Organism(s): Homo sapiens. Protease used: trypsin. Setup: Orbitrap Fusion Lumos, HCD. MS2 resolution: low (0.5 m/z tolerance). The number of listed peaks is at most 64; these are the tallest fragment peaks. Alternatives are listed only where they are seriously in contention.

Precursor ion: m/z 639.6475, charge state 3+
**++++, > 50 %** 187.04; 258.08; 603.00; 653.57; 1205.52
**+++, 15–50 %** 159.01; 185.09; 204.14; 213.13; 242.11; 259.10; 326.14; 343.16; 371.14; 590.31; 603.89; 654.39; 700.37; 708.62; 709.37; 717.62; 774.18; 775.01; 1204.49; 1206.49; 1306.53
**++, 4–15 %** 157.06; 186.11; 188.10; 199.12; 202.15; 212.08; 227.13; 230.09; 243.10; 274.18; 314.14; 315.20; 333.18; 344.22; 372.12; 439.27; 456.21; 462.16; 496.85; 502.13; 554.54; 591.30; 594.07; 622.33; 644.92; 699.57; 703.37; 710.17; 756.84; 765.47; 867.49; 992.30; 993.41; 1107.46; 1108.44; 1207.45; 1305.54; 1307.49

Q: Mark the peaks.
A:
204.14 → y2
333.18 → y3
462.16 → y4
590.31 → y5
703.37 → y6
992.30 → y8
496.85 → y8++
1107.46 → y9
1204.49 → y10
603.00 → y10++
1305.54 → y11
653.57 → y11++
717.62 → y12++
774.18 → y13++
187.04 → b2
258.08 → b3
371.14 → b4
159.01 → a2
230.09 → a3
343.16 → a4
456.21 → a5

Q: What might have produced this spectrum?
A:
1. GEALLQTPDC(+57.02)EIKEEGK - high, 99%

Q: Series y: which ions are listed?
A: y2, y3, y4, y5, y6, y8, y9, y10, y11, y12 and y13.